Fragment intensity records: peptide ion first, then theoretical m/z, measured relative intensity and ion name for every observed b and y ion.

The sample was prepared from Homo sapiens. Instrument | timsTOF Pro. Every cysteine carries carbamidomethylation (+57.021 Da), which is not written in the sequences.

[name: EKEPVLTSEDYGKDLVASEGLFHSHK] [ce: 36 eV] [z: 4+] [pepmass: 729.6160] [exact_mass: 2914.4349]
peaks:
371.20|44 y3,
387.19|61 b3,
484.24|63 b4,
508.26|57 y4,
583.31|59 b5,
655.33|83 y5,
662.85|89 y12++,
674.82|96 b12++,
696.39|61 b6,
720.37|72 y13++,
825.44|100 y7,
894.46|96 y16++,
954.48|57 y8,
1041.51|69 y9,
1060.01|76 y19++,
1110.53|83 y20++,
1112.55|30 y10

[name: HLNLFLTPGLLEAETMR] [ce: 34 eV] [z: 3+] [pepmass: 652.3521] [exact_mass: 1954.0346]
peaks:
251.15|60 b2,
365.19|63 b3,
407.21|36 y3,
468.77|100 b8++,
478.28|42 b4,
536.25|58 y4,
558.79|95 y10++,
607.29|33 y5,
609.31|53 y11++,
610.36|53 b11++,
625.35|65 b5,
736.33|57 y6,
738.43|39 b6,
739.39|44 y13++,
839.48|19 b7,
849.41|50 y7,
962.50|20 y8,
993.55|64 b9,
1019.52|30 y9,
1106.64|37 b10,
1116.57|54 y10

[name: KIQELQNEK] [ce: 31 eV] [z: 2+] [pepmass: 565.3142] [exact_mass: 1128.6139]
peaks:
631.34|100 y5,
740.43|40 b6,
760.38|32 y6,
888.44|19 y7,
1001.53|37 y8

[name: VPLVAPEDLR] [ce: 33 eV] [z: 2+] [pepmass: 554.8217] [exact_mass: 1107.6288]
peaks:
288.20|21 y2,
310.21|20 b3,
403.23|21 y3,
409.28|16 b4,
480.32|15 b5,
629.33|53 y5,
700.36|100 y6,
706.41|21 b7,
799.43|51 y7,
821.44|5 b8,
912.51|21 y8,
1009.57|22 y9

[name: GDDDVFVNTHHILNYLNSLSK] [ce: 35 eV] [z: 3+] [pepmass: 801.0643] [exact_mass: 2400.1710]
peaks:
288.08|48 b3,
403.11|58 b4,
661.39|68 y6,
789.37|87 b14++,
827.44|47 y14++,
876.97|67 y15++,
938.49|100 y8,
950.51|72 y16++,
1000.04|71 y17++,
1051.58|69 y9

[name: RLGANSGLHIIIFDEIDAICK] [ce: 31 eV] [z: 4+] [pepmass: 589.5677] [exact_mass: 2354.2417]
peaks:
307.14|28 y2,
420.23|27 y3,
453.75|100 b9++,
491.26|51 y4,
510.29|39 b10++,
566.83|53 b11++,
606.29|73 y5,
623.37|44 b12++,
656.35|78 b7,
696.91|32 b13++,
719.38|35 y6,
754.42|47 b14++,
769.43|34 b8,
818.94|64 b15++,
848.42|74 y7,
850.46|20 y14++,
906.49|26 b9,
933.00|49 b17++,
963.45|41 y8,
1043.54|4 y19++,
1132.66|42 b11

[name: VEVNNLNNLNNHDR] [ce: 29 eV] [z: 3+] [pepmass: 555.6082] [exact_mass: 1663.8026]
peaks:
427.20|53 y3,
555.28|86 y9++,
655.29|30 y5,
669.32|100 y11++,
718.85|78 y12++,
768.37|42 y6,
783.37|46 y13++,
882.42|45 y7,
996.46|42 y8

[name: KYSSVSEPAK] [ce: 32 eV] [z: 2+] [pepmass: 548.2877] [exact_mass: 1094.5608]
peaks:
315.20|40 y3,
444.25|27 y4,
531.28|12 y5,
565.30|44 b5,
630.35|52 y6,
717.38|58 y7,
781.37|42 b7,
804.41|36 y8,
967.47|100 y9

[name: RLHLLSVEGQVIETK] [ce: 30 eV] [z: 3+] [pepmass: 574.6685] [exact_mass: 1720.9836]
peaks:
360.73|64 b6++,
407.25|58 b3,
474.78|71 b8++,
490.29|28 y4,
501.78|73 y9++,
503.30|80 b9++,
520.34|57 b4,
589.36|63 y5,
616.86|41 b11++,
633.42|52 b5,
717.41|54 y6,
720.45|64 b6,
774.44|100 y7,
819.52|49 b7,
903.48|56 y8,
948.56|33 b8,
1002.55|44 y9,
1005.58|23 b9,
1089.58|20 y10,
1202.66|26 y11

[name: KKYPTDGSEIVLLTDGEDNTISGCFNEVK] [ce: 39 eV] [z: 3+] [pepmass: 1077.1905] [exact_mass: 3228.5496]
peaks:
636.34|47 y5,
666.36|72 b12++,
722.91|69 b13++,
733.39|52 b6,
773.43|57 b14++,
790.41|58 b7,
796.37|17 y6,
830.94|100 b15++,
842.86|53 y15++,
853.39|54 y7,
940.42|59 y8,
949.93|71 y17++,
981.49|57 b18++,
1006.47|84 y18++,
1006.48|43 b9,
1038.51|82 b19++,
1053.50|29 y9,
1056.00|76 y19++,
1119.57|57 b10,
1145.58|66 b21++,
1154.55|69 y10,
1189.09|78 b22++,
1218.64|8 b11,
1268.59|95 y11,
1297.62|53 b24++,
1331.72|28 b12,
1492.70|45 b27++

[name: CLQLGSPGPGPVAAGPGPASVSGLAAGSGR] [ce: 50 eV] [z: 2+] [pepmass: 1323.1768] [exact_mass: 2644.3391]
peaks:
376.19|74 y4,
515.26|93 b4,
518.27|8 y6,
659.32|62 b6,
688.37|46 y8,
775.41|8 y9,
813.39|66 b8,
874.47|40 y10,
1163.59|53 b12,
1186.62|50 y14,
1283.67|100 y15,
1482.77|16 y18

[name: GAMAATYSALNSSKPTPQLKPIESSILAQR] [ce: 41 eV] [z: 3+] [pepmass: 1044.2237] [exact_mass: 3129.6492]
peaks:
824.36|85 b9,
997.08|73 y18++,
1016.57|93 y9,
1058.05|75 b21++,
1138.52|50 b12,
1233.19|100 y23++

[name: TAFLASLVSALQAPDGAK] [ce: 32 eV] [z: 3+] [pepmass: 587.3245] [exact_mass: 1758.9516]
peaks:
275.17|100 y3,
320.16|82 b3,
400.22|98 y8++,
433.24|38 b4,
487.25|88 y5,
504.28|81 b5,
558.29|41 y6,
686.35|60 y7,
704.40|60 b7,
799.43|82 y8,
870.47|41 y9,
957.50|62 y10

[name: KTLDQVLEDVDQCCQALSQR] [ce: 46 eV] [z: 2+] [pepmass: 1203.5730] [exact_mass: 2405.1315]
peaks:
390.21|72 y3,
458.26|96 b4,
927.51|43 b8,
1150.51|100 y9,
1364.60|98 y11